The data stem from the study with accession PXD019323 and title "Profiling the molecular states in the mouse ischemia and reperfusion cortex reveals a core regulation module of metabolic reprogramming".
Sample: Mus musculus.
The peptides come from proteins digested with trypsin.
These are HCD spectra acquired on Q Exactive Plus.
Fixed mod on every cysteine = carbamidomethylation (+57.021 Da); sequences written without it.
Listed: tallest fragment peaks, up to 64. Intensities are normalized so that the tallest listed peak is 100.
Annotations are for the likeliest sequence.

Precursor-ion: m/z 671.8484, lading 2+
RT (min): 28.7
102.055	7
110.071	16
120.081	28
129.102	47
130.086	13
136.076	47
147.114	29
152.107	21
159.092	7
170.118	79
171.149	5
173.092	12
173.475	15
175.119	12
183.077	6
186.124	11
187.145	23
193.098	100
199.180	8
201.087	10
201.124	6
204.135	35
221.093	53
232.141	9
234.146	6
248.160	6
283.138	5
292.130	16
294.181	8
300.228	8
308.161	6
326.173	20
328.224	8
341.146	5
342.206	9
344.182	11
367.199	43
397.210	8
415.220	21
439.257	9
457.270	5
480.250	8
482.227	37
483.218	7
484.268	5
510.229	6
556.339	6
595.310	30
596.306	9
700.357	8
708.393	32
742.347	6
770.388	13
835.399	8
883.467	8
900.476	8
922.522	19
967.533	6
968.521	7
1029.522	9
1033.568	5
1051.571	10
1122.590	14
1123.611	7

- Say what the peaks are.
  y1	147.114
y2	204.135
y3	367.199
y4	482.227
y5	595.310
y6	708.393
y7	922.522
y8	1051.571
b2	221.093
b3	292.130
y1-H2O	129.102
y1-NH3	130.086
y2-H2O	186.124
y8-H2O	1033.568
a2	193.098
int(AE-CO)	173.092
int(AE-H2O)	183.077
int(AE)	201.087
int(K[+86.0368]L-CO)	300.228
int(EK[+86.0368]-H2O)	326.173
int(K[+86.0368]L)	328.224
int(LID)	342.206
int(EK[+86.0368])	344.182
int(AEK[+86.0368]-H2O)	397.210
int(AEK[+86.0368])	415.220
int(EK[+86.0368]L-H2O)	439.257
int(EK[+86.0368]L)	457.270
int(K[+86.0368]LID)	556.339
immonium E	102.055
immonium Y	136.076

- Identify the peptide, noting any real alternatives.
  GYAEK[+86.0368]LIDYGK
P(correct): 90%

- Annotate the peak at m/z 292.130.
  The annotation at m/z 292.130 is b3, which stands for the first 3 residues (GYA), charge 1+.

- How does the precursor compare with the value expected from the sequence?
  We calculate m/z 671.8481, so the error is +0.5 ppm.